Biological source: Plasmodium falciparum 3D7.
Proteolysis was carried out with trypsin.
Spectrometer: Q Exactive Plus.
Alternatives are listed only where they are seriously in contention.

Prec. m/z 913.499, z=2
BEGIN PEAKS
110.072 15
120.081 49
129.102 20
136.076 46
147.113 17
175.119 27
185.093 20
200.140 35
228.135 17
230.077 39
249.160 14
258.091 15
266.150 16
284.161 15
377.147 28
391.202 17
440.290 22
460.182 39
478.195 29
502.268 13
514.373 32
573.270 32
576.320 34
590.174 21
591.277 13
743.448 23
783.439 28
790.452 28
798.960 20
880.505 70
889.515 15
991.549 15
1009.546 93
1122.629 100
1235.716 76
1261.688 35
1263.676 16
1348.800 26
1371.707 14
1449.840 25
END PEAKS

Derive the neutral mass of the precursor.
Evaluating 2 × (m/z − 1.00728) gives 1824.983 Da.

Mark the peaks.
110.072 is imm(H), 120.081 is imm(F), 175.119 is y1, 230.077 is b2, 377.147 is b3, 460.182 is b4-H2O, 478.195 is b4, 514.373 is y4, 573.270 is b5-H2O, 591.277 is b5, 743.448 is y6, 790.452 is y13-NH3(2+), 798.960 is y13(2+), 880.505 is y7, 1009.546 is y8, 1122.629 is y9, 1235.716 is y10, 1348.800 is y11, 1449.840 is y12

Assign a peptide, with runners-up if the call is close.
{"NDFTLLLEHNDLLLR": "99%"}

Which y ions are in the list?
y1, y4, y6, y7, y8, y9, y10, y11, y12 and y13.

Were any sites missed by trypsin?
Missed cleavages: none.